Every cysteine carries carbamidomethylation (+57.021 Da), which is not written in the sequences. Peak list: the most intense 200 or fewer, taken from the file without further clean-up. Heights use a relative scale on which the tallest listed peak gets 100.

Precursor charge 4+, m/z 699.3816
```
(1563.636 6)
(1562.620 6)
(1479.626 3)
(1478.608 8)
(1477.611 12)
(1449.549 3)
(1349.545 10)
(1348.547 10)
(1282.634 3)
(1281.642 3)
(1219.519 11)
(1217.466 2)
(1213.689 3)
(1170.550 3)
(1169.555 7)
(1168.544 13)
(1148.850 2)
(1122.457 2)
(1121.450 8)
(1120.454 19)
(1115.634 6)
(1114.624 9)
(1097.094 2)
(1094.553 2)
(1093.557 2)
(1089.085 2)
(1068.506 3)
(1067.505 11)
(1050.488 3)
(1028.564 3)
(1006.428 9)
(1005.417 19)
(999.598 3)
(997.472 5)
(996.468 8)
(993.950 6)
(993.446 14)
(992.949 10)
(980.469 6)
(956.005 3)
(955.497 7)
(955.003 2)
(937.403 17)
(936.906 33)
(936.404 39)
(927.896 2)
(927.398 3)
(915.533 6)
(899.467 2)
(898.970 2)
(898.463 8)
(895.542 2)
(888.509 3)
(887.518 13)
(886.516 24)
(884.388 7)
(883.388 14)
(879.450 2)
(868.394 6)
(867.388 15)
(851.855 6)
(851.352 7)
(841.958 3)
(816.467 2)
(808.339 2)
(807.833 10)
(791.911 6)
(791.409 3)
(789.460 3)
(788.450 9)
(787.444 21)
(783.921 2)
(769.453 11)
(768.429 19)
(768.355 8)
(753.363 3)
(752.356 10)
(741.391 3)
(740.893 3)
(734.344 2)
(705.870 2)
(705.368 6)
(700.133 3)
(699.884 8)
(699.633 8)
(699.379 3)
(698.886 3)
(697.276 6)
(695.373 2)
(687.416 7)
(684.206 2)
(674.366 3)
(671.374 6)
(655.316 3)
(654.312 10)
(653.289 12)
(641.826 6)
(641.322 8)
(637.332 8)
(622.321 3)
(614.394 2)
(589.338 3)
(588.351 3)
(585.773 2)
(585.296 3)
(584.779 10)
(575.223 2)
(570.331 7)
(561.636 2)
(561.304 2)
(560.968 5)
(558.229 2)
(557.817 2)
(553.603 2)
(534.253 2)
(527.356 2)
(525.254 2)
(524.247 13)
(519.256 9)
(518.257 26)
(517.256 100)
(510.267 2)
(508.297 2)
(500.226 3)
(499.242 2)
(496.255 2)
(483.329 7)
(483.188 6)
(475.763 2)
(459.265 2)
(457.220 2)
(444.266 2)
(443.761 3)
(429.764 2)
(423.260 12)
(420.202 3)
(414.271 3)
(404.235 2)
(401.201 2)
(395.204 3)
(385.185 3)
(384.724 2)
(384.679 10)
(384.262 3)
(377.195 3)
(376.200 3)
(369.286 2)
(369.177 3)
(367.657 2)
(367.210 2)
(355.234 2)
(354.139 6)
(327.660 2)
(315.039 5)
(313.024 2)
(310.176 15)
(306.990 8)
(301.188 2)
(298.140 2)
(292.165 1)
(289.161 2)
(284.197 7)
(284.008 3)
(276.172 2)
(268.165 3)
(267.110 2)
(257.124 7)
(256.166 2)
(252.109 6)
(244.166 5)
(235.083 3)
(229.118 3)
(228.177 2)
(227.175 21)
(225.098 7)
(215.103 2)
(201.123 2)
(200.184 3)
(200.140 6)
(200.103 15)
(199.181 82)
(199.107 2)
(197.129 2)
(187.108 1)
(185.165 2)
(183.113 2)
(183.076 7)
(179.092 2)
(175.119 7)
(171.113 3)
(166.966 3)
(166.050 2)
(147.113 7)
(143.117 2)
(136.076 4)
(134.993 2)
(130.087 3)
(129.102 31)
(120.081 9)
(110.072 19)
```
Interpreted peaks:
y1	175.119
y2	289.161
y3	420.202
y4	517.256
y5	654.312
y5 2+	327.660
y6	768.355
y6 2+	384.679
y7	883.388
y8	996.468
y9	1067.505
y9 2+	534.253
y10	1168.544
y10 2+	584.779
y11	1281.642
y11 2+	641.322
y12 2+	705.368
y13 2+	740.893
y14 2+	791.409
y15 3+	560.968
y16 2+	898.463
y17 2+	955.003
b2	200.103
b3	257.124
b7	674.366
b8	787.444
b9	886.516
b9 2+	443.761
b10	999.598
b11	1114.624
b11 2+	557.817
b12	1213.689
y4-H2O	499.242
y4-NH3	500.226
y9-NH3	1050.488
b2-NH3	183.076
parent 4+	699.379
internal AAL	256.166
internal ALV	284.197
internal TAK	301.188
internal AALV	355.234
internal KAAL	384.262
internal TAID	401.201
internal TAKL	414.271
imm. H	110.072
imm. F	120.081
y6 2+ isotope	385.185
b9 2+ isotope	444.266
y4 isotope	518.257
y4 2nd isotope	519.256
y15 3+ isotope	561.304
y15 3+ 2nd isotope	561.636
y11 2+ isotope	641.826
y5 isotope	655.316
parent 4+ isotope	699.633
parent 4+ 2nd isotope	699.884
parent 4+ 3rd isotope	700.133
y12 2+ isotope	705.870
y13 2+ isotope	741.391
b8 isotope	788.450
b8 2nd isotope	789.460
y14 2+ isotope	791.911
y7 isotope	884.388
b9 isotope	887.518
y16 2+ isotope	898.970
y16 2+ 2nd isotope	899.467
y8 isotope	997.472
y9 isotope	1068.506
b11 isotope	1115.634
y10 isotope	1169.555
y10 2nd isotope	1170.550
Putative peptide: AQGFKAALVIDVTAKLTAIDNHPMNR
Confidence in the match: 99%
PTMs: none
Molecular formula: C123H204N36O36S
Share of listed intensity explained: 40%
Bonds covered: 21 of 25
Protein: Apoptosis facilitator Bcl-2-like protein 14 (BCL2L14, Q9BZR8)
Taxon: Homo sapiens
Neutral mass: 2793.497 Da
Order taken from the database: A1-Q2, F4-A7

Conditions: Sample: Homo sapiens. Digestion was done with trypsin. Fragmentation: HCD.